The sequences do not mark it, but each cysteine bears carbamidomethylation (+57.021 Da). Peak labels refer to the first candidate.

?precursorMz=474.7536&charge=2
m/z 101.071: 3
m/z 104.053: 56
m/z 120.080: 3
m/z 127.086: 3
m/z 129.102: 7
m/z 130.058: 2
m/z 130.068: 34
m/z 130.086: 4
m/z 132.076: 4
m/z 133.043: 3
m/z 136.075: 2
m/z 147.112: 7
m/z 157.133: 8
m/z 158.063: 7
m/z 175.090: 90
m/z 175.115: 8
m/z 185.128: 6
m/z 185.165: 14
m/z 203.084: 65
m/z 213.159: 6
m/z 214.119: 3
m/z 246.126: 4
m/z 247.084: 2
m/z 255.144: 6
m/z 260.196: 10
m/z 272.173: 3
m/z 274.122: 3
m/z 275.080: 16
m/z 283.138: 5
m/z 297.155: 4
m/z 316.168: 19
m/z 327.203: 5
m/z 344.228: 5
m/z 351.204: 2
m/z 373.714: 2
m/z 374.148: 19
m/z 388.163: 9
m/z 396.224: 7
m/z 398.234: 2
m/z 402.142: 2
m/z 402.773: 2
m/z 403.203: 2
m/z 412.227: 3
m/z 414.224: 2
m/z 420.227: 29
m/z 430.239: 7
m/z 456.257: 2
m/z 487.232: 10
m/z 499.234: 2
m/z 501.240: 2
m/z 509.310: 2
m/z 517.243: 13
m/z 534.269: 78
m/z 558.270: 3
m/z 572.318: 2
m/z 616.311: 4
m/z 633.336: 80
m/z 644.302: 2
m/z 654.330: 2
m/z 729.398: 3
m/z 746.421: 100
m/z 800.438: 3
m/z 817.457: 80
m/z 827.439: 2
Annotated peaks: y1+ +K at 147.112 | y2+ +L at 260.196 | y3+ +C at 420.227 | y4+ +N at 534.269 | y5+ +V at 633.336 | y6+ +L at 746.421 | y6++ at 373.714 | y7+ +A at 817.457 | b2+ +MA at 203.084 | b3+ +L at 316.168 | y1-H2O+ at 129.102 | y1-NH3+ at 130.086 | y3-NH3+ at 403.203 | y4-NH3+ at 517.243 | y5-NH3+ at 616.311 | y6-NH3+ at 729.398 | y7-NH3+ at 800.438 | a2+ at 175.090 | int. AL-CO at 157.133 | int. AL at 185.128 | int. LV-CO at 185.165 | int. LV at 213.159 | int. VN at 214.119 | int. CL-CO at 246.126 | int. NC-CO at 247.084 | int. CL at 274.122 | int. NC at 275.080 | int. LVN at 327.203 | int. VNC at 374.148 | int. NCL at 388.163 | int. LVNC at 487.232 | immonium M at 104.053 | immonium C(cam) at 133.043
Likeliest peptide: MALVNCLK (0.99)
Modifications: only the fixed ones; Formula: C40H73N11O11S2; Precursor mass error: -0.6 ppm; Matched intensity: 85%; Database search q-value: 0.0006; Precursor neutral mass: 947.493 Da; Order not fixed by the main ion series: none

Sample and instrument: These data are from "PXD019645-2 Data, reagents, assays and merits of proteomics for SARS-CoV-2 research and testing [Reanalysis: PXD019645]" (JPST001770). Proteolysis was carried out with trypsin. MS/MS acquired on Orbitrap Fusion Lumos.